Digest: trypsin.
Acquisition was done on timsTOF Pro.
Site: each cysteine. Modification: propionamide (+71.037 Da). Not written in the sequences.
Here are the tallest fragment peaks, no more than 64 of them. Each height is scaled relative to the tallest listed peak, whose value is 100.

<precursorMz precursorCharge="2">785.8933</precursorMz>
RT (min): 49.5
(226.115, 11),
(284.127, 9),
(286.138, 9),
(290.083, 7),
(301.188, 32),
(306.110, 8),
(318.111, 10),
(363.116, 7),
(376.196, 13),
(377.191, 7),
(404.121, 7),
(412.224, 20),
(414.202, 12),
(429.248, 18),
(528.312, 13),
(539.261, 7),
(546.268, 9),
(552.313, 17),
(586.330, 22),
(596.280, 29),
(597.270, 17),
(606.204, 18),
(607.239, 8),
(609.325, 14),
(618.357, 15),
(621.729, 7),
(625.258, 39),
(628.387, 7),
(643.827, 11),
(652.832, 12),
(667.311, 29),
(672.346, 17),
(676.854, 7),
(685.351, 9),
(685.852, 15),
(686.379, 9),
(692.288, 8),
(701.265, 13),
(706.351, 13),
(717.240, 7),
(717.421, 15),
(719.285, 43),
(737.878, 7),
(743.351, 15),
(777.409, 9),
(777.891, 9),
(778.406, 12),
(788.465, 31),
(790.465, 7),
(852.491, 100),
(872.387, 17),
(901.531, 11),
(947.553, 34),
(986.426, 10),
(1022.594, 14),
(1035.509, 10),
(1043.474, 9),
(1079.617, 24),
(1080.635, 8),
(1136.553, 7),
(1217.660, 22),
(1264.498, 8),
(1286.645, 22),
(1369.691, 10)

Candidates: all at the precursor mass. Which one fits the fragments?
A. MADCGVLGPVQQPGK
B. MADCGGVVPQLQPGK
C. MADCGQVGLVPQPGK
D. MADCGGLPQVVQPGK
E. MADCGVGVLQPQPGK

The answer is D. b and y ions that find a matching peak: 5 for A, 6 for B, 5 for C, 10 for D and 5 for E.

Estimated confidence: firm, 99%
Fragment annotation: {"y3": 301.188, "y4": 429.248, "y5": 528.312, "y8": 852.491, "y10": 1022.594, "y11": 1079.617, "b3": 318.111, "b6": 606.204, "b7": 719.285, "b10": 1043.474, "y4-NH3": 412.224, "b7-H2O": 701.265, "internal DCGG": 404.121, "internal PQVVQ": 552.313}